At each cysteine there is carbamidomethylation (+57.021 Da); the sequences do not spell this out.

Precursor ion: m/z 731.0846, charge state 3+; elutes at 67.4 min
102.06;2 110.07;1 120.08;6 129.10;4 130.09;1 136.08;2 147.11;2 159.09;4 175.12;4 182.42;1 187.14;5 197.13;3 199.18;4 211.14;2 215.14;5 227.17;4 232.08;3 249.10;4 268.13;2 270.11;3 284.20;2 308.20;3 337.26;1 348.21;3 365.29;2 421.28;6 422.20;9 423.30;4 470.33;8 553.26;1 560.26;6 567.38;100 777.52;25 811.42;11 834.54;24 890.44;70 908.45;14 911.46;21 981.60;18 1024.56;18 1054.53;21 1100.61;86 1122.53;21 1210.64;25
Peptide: TLGKPTPVSAEEFGPLPPLIK (strong, 90%)
PTMs: none | Molecular formula: C103H167N23O29 | Theoretical neutral mass: 2190.2300 Da | Intensity explained: 41% | Backbone bonds with an ion: 9 of 20 | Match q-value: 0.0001 | Taxon: Chlamydomonas reinhardtii | Precursor neutral mass: 2190.232 Da
Annotation: imm E (102.06); imm F (120.08); y1-H2O (129.10); y1-NH3 (130.09); y1 (147.11); y3²⁺ (187.14); b2-H2O (197.13); int(LI-CO) (199.18); int(PL) (211.14); b2 (215.14); int(LI) (227.17); y5²⁺ (284.20); int(PLP) (308.20); b7²⁺ (348.21); y4 (470.33); y5 (567.38); y7 (777.52); y8 (834.54); b12 (1210.64)

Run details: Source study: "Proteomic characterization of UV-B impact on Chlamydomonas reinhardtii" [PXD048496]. Sample origin: Chlamydomonas reinhardtii. Recorded for this sample: material: cells, membrane-enriched pellet; treatment: control (UV-B blocked); time: 16 h; medium: High Salt Medium. The peptides come from proteins digested with trypsin. Instrument: Q Exactive HF.